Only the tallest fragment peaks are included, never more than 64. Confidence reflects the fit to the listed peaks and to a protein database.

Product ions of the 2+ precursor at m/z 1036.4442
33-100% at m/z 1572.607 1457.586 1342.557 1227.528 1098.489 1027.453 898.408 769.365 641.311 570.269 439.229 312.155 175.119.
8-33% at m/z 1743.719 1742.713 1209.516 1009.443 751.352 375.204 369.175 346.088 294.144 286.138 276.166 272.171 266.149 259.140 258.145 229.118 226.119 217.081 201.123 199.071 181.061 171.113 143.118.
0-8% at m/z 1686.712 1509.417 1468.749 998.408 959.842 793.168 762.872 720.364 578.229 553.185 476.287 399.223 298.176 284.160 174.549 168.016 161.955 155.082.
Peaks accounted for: 143.118 [int(LG-CO)], 171.113 [int(LG)], 175.119 [y1], 199.071 [b2-H2O], 201.123 [int(SL)], 217.081 [b2], 229.118 [int(LD)], 258.145 [int(SLG)], 259.140 [y2-NH3], 276.166 [y2], 286.138 [int(GLD)], 312.155 [b3-H2O], 346.088 [int(DDD)], 369.175 [b4-H2O], 399.223 [int(LGLD)], 439.229 [y3], 570.269 [y4], 641.311 [y5], 751.352 [y6-H2O], 769.365 [y6], 898.408 [y7], 1009.443 [y8-H2O], 1027.453 [y8], 1098.489 [y9], 1209.516 [y10-H2O], 1227.528 [y10], 1342.557 [y11], 1457.586 [y12], 1572.607 [y13], 1742.713 [y15], 1743.719 [y15 isotope]
Call: ESLGLDDDEAEEQAMYTR (prob. 0.99)
Precursor mass error: +2.4 ppm
Protein's organism: Saccharomyces cerevisiae
Neutral mass: 2070.874 Da
Order not fixed by the main ion series: E1-S2, G4-L5

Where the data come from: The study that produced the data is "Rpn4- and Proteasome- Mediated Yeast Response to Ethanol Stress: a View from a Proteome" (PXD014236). In terms of species, the sample is from Saccharomyces cerevisiae. Experimental condition: medium: YPD. The proteins were cleaved with trypsin. Spectra from Q Exactive HF.